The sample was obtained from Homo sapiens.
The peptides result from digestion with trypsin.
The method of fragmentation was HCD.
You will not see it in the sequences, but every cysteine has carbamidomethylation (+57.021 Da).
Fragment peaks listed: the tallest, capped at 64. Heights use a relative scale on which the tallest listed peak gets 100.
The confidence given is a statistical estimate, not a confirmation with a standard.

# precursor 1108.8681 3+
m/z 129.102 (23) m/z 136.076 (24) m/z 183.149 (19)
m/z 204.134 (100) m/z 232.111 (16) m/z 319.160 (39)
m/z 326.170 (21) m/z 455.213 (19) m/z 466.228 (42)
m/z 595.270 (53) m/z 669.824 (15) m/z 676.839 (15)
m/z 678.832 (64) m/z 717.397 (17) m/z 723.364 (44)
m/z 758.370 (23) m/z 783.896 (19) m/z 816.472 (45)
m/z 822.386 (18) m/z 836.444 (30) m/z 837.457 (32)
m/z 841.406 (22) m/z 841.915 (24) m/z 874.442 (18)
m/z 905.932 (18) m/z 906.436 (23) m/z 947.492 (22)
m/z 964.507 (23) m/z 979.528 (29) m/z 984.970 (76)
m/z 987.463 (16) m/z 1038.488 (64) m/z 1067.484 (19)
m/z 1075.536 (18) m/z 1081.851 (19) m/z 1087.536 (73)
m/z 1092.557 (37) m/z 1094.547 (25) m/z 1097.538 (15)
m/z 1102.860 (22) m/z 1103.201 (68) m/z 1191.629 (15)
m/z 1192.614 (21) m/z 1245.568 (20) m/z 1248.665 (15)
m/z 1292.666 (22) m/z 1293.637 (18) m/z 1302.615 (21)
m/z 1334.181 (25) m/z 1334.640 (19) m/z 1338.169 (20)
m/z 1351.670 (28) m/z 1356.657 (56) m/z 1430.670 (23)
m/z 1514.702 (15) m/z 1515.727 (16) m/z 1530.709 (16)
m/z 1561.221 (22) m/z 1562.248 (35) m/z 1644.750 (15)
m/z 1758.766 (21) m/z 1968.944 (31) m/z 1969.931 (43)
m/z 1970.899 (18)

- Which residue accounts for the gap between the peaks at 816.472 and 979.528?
  Gap of 163.056 observed, consistent with residue mass 163.063 for tyrosine (Y).

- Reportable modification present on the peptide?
  Yes, the peptide carries oxidation on M9.

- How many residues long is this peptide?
  Number of residues: 27.

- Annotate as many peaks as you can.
  204.134: y2 +GK | 319.160: y3 +D | 466.228: y4 +F | 595.270: y5 +E | 723.364: y6 +K | 836.444: y7 +L | 964.507: y8 +Q | 1092.557: y9 +Q | 1191.629: y10 +V | 1351.670: y11 +C | 1514.702: y12 +Y | 822.386: y13 2+ +E | 1758.766: y14 +D | 1968.944: y16 +PI | 984.970: y16 2+ | 717.397: b6 | 816.472: b7 +V | 979.528: b8 +Y | 1356.657: b11 +M[+15.9949]TE | 678.832: b11 2+ | 783.896: b13 2+ +PI | 841.406: b14 2+ +D | 905.932: b15 2+ +E | 987.463: b16 2+ +Y | 1067.484: b17 2+ +C | 1561.221: b25 2+ | 129.102: y1-H2O | 947.492: y8-NH3 | 1075.536: y9-NH3 | 1334.640: y11-NH3 | 669.824: b11-H2O 2+ | 1087.536: parent-CH4SO 3+ | 1102.860: parent-H2O 3+ | 1103.201: parent-NH3 3+ | 326.170: int PID | 455.213: int EPID | 136.076: imm Y | 841.915: b14 2+ iso1 | 906.436: b15 2+ iso1 | 1969.931: y16 iso1

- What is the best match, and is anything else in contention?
  KRGFEVVYM[+15.9949]TEPIDEYCVQQLKEFDGK 99%

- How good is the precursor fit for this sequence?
  Expected m/z 1108.8687; deviation -0.5 ppm.

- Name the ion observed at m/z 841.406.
  Ion: b14 2+. m/z: 841.406. Corresponds to the first 14 residues (KRGFEVVYMTEPID), charge 2+.

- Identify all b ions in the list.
  b6, b7, b8, b11, b13, b14, b15, b16, b17 and b25.